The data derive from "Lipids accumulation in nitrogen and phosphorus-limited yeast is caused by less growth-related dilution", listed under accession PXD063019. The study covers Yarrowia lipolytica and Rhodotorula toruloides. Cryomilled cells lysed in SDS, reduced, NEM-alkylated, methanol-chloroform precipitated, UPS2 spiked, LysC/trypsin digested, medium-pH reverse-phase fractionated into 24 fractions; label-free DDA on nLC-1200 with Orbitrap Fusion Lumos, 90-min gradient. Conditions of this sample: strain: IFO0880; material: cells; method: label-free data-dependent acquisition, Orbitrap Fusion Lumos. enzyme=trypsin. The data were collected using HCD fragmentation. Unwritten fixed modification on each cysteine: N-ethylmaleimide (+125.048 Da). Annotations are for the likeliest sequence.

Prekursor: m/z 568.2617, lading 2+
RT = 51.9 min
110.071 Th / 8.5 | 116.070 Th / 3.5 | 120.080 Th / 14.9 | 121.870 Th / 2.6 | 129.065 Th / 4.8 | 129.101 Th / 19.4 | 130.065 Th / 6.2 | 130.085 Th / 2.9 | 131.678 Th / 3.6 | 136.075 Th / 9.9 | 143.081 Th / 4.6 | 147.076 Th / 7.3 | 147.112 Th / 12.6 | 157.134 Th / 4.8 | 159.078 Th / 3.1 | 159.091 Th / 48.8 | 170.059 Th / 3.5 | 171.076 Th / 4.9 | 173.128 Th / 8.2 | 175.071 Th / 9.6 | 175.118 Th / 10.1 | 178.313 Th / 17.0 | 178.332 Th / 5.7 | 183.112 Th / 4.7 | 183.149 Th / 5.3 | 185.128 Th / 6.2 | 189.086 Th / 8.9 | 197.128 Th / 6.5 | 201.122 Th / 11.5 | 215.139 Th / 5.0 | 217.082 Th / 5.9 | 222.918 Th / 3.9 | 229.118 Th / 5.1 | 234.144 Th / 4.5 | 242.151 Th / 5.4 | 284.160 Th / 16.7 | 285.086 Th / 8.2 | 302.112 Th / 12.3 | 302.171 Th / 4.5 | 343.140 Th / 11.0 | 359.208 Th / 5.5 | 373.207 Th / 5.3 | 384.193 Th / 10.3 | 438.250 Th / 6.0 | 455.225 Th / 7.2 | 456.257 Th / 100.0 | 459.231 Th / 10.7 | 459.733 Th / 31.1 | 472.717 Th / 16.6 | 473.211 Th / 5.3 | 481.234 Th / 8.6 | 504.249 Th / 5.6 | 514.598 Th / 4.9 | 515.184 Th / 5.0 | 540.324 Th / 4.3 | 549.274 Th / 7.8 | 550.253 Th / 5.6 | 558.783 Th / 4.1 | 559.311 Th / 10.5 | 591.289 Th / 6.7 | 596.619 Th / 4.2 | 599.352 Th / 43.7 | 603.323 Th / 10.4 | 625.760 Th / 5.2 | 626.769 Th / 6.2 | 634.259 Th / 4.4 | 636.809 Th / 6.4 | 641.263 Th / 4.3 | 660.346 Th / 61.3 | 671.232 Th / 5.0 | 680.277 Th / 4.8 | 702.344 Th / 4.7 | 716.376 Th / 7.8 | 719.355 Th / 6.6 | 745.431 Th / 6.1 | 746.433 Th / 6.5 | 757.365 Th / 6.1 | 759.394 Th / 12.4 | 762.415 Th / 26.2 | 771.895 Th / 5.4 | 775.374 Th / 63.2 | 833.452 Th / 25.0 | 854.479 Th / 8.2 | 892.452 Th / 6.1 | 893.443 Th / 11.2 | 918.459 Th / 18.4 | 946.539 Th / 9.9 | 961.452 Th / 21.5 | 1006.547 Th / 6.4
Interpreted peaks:
y1 +R	175.118
y3 +SP	359.208
y4 +P	456.257
y5 +F	603.323
y5^2	302.171
y6 +G	660.346
y7 +D	775.374
y8 +W	961.452
y8^2	481.234
b2 +SS	175.071
b6	680.277
y4-18	438.250
y7-18	757.365
y8-17^2	472.717
b3-18	343.140
b5-18	515.184
a2	147.076
internal WD	302.112
F immonium	120.080
W immonium	159.091
Rank 1: SSWDGFPSPR
Estimated confidence: high
Modified residues: none; Calculated mass: 1134.5094 Da; Intensity explained: 42%; Bonds covered: 7 of 9; Measured neutral mass: 1134.509 Da; Cleavage: one end was not made by the enzyme